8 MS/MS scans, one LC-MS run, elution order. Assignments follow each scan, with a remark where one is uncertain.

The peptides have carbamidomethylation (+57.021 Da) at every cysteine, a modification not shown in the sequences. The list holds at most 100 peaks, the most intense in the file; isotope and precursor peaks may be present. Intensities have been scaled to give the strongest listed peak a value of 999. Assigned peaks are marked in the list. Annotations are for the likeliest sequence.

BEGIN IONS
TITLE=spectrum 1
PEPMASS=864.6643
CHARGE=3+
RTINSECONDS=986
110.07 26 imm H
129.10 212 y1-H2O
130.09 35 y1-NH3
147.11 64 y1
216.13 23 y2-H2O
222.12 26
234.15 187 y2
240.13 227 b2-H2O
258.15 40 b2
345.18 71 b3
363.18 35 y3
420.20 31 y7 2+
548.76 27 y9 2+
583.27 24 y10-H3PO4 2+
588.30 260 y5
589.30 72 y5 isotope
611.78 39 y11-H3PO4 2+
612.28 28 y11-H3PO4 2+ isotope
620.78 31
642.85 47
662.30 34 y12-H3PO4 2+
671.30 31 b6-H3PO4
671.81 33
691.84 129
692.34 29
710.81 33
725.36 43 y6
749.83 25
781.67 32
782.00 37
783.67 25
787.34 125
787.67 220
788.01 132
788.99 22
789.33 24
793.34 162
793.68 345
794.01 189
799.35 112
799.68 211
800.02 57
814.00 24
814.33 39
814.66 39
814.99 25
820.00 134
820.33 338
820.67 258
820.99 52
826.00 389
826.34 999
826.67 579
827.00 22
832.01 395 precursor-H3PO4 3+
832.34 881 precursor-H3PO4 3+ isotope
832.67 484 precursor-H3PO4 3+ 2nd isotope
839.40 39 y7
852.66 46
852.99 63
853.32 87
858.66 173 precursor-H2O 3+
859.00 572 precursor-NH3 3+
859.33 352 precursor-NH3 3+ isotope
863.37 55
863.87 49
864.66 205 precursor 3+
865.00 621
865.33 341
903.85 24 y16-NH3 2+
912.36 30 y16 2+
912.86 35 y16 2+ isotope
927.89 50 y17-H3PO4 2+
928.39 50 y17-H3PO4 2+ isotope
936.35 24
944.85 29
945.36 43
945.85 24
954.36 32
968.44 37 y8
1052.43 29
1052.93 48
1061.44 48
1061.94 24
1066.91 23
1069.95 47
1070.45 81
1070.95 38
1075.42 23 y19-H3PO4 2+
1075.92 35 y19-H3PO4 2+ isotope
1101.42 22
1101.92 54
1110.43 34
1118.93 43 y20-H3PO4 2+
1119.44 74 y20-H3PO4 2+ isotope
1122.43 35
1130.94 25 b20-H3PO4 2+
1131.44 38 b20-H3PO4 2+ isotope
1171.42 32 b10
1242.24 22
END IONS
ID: EKSS[+79.9663]QESGEETGS[+79.9663]QENHPQESK
Confidence: medium, 80%
Next best: EKSS[+79.9663]QESGEET[+79.9663]GSQENHPQESK (very low, 10%); EKS[+79.9663]SQESGEETGS[+79.9663]QENHPQESK (very low, 5%)
The peaks do not settle the modification site.

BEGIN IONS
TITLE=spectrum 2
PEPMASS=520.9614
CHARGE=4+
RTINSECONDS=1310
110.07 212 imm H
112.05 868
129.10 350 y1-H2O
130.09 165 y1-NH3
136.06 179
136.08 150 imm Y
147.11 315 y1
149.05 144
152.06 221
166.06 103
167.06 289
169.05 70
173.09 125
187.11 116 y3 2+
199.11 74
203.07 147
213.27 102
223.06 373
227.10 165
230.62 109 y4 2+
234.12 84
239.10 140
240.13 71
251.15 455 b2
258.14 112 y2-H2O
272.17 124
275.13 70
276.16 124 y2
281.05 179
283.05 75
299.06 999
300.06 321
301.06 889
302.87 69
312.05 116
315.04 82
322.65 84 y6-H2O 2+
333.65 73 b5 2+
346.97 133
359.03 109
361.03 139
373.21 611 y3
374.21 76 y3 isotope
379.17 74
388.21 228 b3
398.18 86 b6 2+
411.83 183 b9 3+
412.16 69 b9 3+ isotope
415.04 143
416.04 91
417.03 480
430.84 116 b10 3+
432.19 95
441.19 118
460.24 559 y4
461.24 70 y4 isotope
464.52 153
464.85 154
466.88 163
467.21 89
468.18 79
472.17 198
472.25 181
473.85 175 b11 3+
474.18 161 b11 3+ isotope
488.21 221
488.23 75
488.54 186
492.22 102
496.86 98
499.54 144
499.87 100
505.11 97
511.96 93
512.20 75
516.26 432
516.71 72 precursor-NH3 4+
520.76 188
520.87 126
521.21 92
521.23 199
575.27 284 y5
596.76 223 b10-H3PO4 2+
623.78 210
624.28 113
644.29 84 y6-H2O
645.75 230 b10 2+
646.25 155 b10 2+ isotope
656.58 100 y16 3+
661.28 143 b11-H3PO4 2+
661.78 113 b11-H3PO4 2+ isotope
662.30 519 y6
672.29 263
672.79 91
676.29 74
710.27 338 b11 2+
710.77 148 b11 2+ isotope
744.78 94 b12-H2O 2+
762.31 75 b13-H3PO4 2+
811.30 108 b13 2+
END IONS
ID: LHHYDERS[+79.9663]DGESDSPEK
Confidence: high, 99%

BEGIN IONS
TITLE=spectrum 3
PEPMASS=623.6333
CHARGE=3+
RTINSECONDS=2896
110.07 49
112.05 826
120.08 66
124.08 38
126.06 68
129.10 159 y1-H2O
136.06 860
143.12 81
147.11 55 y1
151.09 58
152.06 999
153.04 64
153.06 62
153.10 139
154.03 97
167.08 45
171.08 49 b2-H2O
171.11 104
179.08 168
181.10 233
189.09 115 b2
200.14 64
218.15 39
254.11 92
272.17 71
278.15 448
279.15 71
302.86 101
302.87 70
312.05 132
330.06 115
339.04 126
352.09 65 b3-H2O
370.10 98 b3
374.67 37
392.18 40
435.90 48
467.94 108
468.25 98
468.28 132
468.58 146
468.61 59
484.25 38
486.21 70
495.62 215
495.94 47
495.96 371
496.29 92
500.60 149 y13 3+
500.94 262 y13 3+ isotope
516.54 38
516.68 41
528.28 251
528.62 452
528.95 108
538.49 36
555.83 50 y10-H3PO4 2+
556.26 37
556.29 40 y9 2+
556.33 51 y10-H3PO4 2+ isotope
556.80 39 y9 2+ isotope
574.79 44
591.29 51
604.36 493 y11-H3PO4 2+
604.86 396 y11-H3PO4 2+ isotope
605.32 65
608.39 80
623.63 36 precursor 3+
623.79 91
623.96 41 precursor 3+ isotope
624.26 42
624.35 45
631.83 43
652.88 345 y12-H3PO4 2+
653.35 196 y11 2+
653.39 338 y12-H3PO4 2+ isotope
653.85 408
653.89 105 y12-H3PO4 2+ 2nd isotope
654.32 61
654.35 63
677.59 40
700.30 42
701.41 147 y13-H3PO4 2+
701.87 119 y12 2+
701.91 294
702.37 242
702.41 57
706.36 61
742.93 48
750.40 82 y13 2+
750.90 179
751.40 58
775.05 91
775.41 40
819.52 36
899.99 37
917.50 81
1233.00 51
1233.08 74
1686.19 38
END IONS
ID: STT[+79.9663]PPPPPPRPPS[+79.9663]RPK
Confidence: medium, 70%
Next best: S[+79.9663]TTPPPPPPRPPS[+79.9663]RPK (very low, 15%)
The peaks do not settle the modification site.

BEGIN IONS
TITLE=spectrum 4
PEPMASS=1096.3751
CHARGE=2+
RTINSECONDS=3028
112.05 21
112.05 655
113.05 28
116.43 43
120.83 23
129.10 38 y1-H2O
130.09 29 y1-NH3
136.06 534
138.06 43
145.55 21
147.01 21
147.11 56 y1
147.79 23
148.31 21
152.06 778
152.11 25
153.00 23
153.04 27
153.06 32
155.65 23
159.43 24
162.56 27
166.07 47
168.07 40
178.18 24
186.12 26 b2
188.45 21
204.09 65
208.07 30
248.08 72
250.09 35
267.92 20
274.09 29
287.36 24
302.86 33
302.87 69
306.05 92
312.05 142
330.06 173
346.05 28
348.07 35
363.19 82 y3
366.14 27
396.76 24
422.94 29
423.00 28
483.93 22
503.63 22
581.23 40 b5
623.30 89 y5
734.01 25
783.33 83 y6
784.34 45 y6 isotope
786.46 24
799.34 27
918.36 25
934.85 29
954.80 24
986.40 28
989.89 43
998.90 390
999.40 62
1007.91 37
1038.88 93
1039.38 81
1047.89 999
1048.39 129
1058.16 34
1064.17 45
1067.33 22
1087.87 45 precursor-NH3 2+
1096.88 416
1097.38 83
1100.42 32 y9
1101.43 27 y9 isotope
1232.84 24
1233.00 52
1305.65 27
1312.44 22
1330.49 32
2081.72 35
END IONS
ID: KGS[+79.9663]LDS[+79.9663]DNDDSDCPYSEK
Confidence: medium, 75%
Next best: KGS[+79.9663]LDSDNDDS[+79.9663]DCPYSEK (very low, 15%)
The peaks do not settle the modification site.

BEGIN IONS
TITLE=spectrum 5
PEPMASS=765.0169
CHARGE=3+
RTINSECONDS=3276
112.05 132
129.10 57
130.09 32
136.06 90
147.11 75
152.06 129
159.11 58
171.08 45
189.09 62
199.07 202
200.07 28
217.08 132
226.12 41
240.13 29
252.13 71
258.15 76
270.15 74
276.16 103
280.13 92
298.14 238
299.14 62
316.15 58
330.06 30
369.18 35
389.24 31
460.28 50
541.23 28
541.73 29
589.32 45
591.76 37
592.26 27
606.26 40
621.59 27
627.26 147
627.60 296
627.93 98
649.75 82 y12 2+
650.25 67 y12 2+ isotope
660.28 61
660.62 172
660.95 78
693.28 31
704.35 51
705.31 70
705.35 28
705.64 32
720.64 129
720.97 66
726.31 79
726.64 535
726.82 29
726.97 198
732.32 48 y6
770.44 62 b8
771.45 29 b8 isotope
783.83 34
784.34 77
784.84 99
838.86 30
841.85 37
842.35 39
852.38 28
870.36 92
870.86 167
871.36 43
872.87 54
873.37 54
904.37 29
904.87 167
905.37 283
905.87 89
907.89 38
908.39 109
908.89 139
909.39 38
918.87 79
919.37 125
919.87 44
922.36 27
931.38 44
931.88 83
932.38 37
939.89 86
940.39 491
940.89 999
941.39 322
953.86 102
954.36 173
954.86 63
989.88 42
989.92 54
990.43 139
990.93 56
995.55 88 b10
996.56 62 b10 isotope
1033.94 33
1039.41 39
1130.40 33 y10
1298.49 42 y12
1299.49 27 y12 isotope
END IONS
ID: KLIAGAESPQPASGSS[+79.9663]PSEEDR
Confidence: low, 45%
Next best: KLIAGAESPQPASGS[+79.9663]SPSEEDR (very low, 10%)
The peaks do not settle the modification site.

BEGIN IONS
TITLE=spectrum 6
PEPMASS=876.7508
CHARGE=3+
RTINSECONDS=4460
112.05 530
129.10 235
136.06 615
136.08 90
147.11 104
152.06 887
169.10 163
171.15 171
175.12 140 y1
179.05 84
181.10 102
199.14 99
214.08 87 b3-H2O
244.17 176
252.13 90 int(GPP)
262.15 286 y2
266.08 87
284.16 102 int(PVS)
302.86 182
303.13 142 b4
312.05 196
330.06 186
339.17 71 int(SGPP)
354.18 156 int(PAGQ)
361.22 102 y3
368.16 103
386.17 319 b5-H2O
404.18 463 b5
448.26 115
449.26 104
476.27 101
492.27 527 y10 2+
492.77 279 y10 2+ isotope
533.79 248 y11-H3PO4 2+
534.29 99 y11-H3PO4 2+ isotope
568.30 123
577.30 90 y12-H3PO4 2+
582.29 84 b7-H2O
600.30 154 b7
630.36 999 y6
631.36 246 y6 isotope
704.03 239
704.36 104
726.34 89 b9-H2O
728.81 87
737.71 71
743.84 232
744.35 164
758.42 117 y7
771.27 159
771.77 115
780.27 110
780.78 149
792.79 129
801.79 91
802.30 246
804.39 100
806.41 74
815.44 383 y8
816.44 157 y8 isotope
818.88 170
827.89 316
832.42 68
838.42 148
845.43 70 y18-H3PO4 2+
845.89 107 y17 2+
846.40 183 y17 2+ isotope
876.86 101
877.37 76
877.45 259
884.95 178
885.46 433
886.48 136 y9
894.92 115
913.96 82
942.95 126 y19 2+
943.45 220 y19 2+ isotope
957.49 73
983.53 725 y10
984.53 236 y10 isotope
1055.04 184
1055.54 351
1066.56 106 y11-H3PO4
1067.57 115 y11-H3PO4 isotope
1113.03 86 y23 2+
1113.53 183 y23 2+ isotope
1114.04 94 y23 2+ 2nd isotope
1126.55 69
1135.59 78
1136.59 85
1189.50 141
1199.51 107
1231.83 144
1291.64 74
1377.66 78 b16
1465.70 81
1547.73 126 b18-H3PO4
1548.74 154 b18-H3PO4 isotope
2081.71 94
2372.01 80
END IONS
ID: SSGATPVSGPPPPSASST[+79.9663]PAGQPTAVSR
Confidence: fairly high, 95%

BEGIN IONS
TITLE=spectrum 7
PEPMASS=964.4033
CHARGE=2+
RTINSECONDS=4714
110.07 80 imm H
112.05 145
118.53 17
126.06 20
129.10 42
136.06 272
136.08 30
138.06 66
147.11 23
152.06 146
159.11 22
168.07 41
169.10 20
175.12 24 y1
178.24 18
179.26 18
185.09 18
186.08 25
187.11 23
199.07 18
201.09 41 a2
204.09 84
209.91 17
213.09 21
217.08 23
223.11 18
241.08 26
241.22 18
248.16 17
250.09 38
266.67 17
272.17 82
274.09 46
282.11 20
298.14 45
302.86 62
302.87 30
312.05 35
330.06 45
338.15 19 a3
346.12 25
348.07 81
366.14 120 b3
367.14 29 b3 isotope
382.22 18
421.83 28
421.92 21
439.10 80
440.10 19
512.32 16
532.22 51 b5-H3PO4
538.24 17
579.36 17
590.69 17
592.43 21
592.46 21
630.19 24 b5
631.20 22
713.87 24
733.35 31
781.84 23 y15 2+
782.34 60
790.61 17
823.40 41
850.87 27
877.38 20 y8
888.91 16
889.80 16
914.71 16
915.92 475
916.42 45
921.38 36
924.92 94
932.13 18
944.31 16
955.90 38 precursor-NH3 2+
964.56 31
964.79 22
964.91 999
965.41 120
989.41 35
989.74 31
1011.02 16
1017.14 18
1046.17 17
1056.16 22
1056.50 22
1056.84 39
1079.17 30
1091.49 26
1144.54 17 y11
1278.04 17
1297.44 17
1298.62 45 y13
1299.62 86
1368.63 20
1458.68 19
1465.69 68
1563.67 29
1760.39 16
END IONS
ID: [+42.0106]-GEHPS[+79.9663]PGPAVAACAEAER
Confidence: fairly high, 90%

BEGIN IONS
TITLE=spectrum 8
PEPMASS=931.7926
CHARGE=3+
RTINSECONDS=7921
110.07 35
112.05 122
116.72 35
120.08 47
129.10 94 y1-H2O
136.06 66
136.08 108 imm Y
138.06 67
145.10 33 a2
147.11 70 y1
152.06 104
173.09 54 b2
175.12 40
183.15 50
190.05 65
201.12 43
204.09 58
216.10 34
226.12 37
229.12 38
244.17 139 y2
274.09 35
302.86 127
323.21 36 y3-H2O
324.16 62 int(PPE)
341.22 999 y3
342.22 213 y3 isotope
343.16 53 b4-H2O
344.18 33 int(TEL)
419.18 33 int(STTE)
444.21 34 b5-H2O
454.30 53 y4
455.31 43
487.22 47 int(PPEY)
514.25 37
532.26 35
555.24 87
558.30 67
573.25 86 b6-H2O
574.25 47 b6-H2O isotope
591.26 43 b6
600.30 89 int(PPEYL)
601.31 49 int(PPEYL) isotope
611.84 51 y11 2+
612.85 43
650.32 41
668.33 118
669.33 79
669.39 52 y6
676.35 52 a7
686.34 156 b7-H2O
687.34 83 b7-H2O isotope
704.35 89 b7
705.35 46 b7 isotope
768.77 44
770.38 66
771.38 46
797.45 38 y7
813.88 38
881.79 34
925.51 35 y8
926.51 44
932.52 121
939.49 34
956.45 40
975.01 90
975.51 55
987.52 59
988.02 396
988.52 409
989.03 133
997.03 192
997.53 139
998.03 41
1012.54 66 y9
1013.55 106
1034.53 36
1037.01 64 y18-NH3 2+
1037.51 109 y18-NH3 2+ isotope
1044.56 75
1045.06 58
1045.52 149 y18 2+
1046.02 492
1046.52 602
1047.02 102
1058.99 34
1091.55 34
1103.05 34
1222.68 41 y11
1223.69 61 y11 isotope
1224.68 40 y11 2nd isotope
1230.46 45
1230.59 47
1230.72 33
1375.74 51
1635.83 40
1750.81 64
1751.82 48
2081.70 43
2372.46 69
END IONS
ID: ATSTTELPPEYLTS[+79.9663]PLSQQSQLPPK
Confidence: low, 55%
Next best: ATSTTELPPEY[+79.9663]LTSPLSQQSQLPPK (very low, 30%); ATSTTELPPEYLT[+79.9663]SPLSQQSQLPPK (very low, 15%)
The peaks do not settle the modification site.

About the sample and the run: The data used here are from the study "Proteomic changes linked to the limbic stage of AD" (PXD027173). The sample under study is from Homo sapiens. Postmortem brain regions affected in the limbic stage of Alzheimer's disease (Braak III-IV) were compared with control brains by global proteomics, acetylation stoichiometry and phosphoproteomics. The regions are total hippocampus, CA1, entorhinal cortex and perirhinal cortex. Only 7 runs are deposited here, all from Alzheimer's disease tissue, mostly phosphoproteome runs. Conditions of this sample: material: brain tissue, entorhinal cortex; clinical group: Alzheimer's disease (Braak stage III-IV); extract: Fe(III)-IMAC phosphopeptide enrichment. Enzyme used for proteolysis: trypsin. Instrument: Q Exactive HF; fragmentation: HCD.